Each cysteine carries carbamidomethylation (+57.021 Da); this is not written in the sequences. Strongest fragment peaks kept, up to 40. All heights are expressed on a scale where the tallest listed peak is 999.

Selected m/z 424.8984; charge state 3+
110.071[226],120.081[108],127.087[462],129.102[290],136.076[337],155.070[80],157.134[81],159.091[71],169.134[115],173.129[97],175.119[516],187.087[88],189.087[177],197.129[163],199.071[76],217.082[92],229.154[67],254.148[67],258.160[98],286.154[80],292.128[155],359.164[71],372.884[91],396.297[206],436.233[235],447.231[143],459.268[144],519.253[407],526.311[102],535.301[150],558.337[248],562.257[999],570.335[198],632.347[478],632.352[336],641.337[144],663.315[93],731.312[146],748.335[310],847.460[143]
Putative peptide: DSRPGKPVFNR
How sure: 0.99
Mods: none
Precursor error: -0.1 ppm
Share of listed intensity explained: 19%
Bond coverage: 5 of 10
Order not shown by the fragments: D1-R3, P4-K6, F9-N10
Explained peaks: immonium F (120.081), y1 (175.119), b3 (359.164), y3 (436.233), y4 (535.301), y5 (632.352), b6 (641.337)

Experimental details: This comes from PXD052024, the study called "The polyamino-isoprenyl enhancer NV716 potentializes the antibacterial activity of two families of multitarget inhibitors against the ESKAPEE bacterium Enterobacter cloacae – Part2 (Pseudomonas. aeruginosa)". The sample was taken from Pseudomonas aeruginosa BWHPSA046. Sample conditions: strain: PAO1; material: total cell lysate; extract: streptavidin enrichment of desthiobiotin-clicked proteins. The enzyme used for digestion was trypsin. Data were collected on Q Exactive Plus. Fragments with a clear isotope pattern were recalculated as singly charged ions.